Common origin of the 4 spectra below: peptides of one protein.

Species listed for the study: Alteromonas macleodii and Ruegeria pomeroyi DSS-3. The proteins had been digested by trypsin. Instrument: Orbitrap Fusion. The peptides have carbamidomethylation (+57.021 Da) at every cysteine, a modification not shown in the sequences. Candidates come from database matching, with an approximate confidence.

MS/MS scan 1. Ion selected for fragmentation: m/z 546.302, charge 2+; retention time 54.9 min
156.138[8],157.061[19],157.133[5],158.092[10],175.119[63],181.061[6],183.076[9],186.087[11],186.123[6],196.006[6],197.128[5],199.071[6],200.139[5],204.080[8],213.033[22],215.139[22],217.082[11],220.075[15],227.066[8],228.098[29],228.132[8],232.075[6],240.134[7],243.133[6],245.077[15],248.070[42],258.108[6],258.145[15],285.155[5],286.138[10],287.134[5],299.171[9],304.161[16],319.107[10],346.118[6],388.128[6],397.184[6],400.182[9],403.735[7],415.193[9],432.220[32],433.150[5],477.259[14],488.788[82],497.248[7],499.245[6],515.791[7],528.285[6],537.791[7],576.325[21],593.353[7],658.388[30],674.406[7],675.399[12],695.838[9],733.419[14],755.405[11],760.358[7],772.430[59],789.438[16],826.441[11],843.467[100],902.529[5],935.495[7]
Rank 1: DGLNVVYRR
Conf.: very strong
Peak identities:
mz,ion
175.119,y1
593.353,y4
403.735,y6²⁺
488.788,y8²⁺
286.138,b3
400.182,b4
158.092,y1-NH3
477.259,y3-NH3
576.325,y4-NH3
675.399,y5-NH3
789.438,y6-NH3
258.145,a3
537.791,precursor-NH3²⁺
285.155,GLN internal

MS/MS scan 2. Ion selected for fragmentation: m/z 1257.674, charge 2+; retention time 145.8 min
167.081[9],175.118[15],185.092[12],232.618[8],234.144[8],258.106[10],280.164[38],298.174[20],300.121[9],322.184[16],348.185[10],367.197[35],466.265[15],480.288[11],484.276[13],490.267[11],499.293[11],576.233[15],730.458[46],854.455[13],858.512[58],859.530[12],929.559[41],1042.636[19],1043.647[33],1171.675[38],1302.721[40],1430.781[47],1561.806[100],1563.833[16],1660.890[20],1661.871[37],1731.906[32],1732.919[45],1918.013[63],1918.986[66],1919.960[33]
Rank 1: IPSLSVGEAVMQMELAGAPVLVFR
Conf.: very strong
Peak identities:
mz,ion
175.118,y1
322.184,y2
730.458,y6
858.512,y8
929.559,y9
1042.636,y10
1171.675,y11
1302.721,y12
1430.781,y13
1561.806,y14
1660.890,y15
1731.906,y16
1918.013,y18
298.174,b3
854.455,b9
280.164,b3-H2O
480.288,b5-H2O
167.081,PS-H2O internal
185.092,PS internal
258.106,GEA internal
484.276,PSLSV internal
1732.919,y16 M+1

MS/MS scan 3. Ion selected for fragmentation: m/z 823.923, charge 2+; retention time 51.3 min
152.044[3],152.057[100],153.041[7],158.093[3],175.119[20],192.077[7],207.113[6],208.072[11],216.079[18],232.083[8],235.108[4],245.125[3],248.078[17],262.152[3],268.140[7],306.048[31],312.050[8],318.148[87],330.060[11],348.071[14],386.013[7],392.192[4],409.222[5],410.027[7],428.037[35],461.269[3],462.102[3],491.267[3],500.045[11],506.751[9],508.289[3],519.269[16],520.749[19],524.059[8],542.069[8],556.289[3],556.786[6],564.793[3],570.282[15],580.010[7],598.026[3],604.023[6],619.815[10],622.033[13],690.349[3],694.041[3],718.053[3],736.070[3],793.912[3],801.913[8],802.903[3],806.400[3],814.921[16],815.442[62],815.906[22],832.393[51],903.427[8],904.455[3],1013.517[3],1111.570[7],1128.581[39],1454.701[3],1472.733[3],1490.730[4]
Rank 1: YAQRPTDAHVVFSR
Conf.: very strong
Peak identities:
mz,ion
175.119,y1
262.152,y2
409.222,y3
508.289,y4
815.442,y7
1128.581,y10
564.793,y10²⁺
235.108,b2
519.269,b4
832.393,b7
903.427,b8
520.749,b9²⁺
570.282,b10²⁺
619.815,b11²⁺
1472.733,b13
158.093,y1-NH3
245.125,y2-NH3
392.192,y3-NH3
491.267,y4-NH3
1013.517,y9-H2O
1111.570,y10-NH3
556.289,y10-NH3²⁺
1454.701,b13-H2O
207.113,a2
814.921,precursor-H2O²⁺

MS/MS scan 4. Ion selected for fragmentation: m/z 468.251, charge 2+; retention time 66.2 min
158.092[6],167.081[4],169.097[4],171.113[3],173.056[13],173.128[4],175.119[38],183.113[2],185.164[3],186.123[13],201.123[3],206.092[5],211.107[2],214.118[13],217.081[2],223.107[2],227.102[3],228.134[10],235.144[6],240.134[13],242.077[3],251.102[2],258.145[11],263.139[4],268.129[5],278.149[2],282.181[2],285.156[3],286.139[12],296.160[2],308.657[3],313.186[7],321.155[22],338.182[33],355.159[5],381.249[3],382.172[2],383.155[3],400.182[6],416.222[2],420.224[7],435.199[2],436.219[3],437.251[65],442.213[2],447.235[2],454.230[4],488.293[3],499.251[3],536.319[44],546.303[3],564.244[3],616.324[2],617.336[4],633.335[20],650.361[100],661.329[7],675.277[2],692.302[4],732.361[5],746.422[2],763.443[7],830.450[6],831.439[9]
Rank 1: DGLNVVYR
Conf.: very strong
Peak identities:
mz,ion
175.119,y1
338.182,y2
437.251,y3
536.319,y4
650.361,y5
763.443,y6
173.056,b2
286.139,b3
400.182,b4
499.251,b5
158.092,y1-NH3
321.155,y2-NH3
420.224,y3-NH3
633.335,y5-NH3
746.422,y6-NH3
268.129,b3-H2O
382.172,b4-H2O
383.155,b4-NH3
258.145,a3
171.113,GL internal
186.123,NV-CO internal
214.118,NV internal
228.134,LN internal
235.144,VY-CO internal
263.139,VY internal
285.156,GLN internal
313.186,NVV internal

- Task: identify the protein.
  Ribosome hibernation promoting factor (hpf, Q5LWN3, Ruegeria pomeroyi).

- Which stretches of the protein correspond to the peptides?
  YAQRPTDAHVVFSR (31-44), IPSLSVGEAVMQMELAGAPVLVFR (141-164), DGLNVVYR (169-176), DGLNVVYRR (169-177).

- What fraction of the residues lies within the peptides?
  The covered part amounts to 47 of 187 residues (25%).